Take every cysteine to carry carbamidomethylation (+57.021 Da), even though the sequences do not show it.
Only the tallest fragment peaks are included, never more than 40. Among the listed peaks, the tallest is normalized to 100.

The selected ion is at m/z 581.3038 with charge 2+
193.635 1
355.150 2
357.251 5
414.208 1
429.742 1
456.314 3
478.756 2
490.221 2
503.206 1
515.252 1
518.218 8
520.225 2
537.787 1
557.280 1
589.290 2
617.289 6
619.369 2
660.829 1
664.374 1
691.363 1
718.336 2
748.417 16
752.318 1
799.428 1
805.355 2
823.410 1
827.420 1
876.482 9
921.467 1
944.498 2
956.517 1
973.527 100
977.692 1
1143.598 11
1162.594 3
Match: STPQEYVPLK (firm)
PTMs: none; Monoisotopic mass: 1160.6077 Da; Bonds covered: 7 of 9; Protein: Uncharacterized protein (PDIGIT_LOCUS5142, A0A9W4U9F7); Protein positions: 168-177; Neutral mass: 1160.593 Da; Stretches of unproven order: P8-K10
Peak annotations: y3 = 357.251, y7-18^2+ = 429.742, y4 = 456.314, y8-17^2+ = 478.756, internal PQEY = 518.218, y9^2+ = 537.787, internal PQEYV = 617.289, y5 = 619.369, y6 = 748.417, b7 = 805.355, y7 = 876.482, y8-17 = 956.517, y8 = 973.527

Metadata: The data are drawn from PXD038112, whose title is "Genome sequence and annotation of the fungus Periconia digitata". This one is from Periconia digitata. The sample: strain: Y3 (CNCM I-4278); material: mycelium. The digesting enzyme was trypsin. Run on timsTOF Pro.